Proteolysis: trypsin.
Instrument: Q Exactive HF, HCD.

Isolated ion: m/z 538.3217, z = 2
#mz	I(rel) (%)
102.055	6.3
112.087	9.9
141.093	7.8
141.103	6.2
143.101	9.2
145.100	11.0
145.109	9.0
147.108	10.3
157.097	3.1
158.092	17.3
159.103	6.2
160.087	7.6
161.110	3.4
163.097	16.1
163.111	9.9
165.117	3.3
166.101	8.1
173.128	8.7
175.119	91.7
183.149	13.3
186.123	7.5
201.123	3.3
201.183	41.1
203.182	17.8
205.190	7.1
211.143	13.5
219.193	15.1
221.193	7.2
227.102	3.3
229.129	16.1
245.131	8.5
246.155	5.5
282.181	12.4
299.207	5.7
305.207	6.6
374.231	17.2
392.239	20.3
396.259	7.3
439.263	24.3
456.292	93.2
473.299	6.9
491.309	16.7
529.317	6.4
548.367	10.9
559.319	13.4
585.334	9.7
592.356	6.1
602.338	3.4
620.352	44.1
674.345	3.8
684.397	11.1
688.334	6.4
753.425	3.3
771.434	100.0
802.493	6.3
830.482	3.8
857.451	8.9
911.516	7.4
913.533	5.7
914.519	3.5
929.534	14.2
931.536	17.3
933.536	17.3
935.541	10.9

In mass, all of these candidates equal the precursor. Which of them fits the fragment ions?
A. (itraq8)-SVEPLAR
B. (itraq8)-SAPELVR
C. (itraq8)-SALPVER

Select A ((itraq8)-SVEPLAR).

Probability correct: 0.98
What each peak is: {"y4": 456.292, "y1": 175.119, "b3": 620.352, "y4-NH3": 439.263, "b1": 392.239, "y1-NH3": 158.092, "b2": 491.309, "y2-NH3": 229.129, "internal PL": 211.143, "internal PL-CO": 183.149, "internal PLA": 282.181, "y6": 684.397, "R-NH3 immonium": 112.087, "y5": 585.334, "b2-H2O": 473.299, "parent-H2O++": 529.317, "a5": 802.493, "E immonium": 102.055, "a3": 592.356, "y2": 246.155, "b5": 830.482, "b3-H2O": 602.338, "internal EP": 227.102}